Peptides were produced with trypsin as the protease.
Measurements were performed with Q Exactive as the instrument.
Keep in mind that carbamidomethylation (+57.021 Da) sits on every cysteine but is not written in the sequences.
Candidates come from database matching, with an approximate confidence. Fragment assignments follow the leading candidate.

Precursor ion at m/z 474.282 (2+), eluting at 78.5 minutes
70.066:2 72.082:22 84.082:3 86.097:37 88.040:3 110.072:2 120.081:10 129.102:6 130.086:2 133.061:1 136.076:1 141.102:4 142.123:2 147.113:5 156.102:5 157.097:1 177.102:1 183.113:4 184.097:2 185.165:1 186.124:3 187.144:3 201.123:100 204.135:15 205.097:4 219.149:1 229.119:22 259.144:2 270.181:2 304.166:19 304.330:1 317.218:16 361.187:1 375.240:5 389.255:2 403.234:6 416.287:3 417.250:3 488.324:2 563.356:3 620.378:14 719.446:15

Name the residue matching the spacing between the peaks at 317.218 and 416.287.
Observed difference: 99.069. Matching residue: valine (V). Residue mass: 99.068.

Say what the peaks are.
- 147.113: y1
- 204.135: y2
- 317.218: y3
- 416.287: y4
- 563.356: y5
- 620.378: y6
- 719.446: y7
- 229.119: b2
- 129.102: y1-H2O
- 130.086: y1-NH3
- 186.124: y2-H2O
- 88.040: a1
- 201.123: a2
- 157.097: internal-VG
- 177.102: internal-GF-CO
- 205.097: internal-GF
- 270.181: internal-IVG
- 304.166: internal-VGF
- 403.234: internal-VGFV
- 417.250: internal-IVGF
- 72.082: Imm-V
- 84.082: Imm-K-NH3
- 86.097: Imm-L/I
- 120.081: Imm-F

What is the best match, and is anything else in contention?
DIVGFVIGK
Posterior probability: 99%

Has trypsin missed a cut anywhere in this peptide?
There are none.

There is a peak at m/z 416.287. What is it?
At m/z 416.287: y4, corresponding to the last 4 residues (VIGK), charge 1+.

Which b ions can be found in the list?
b2.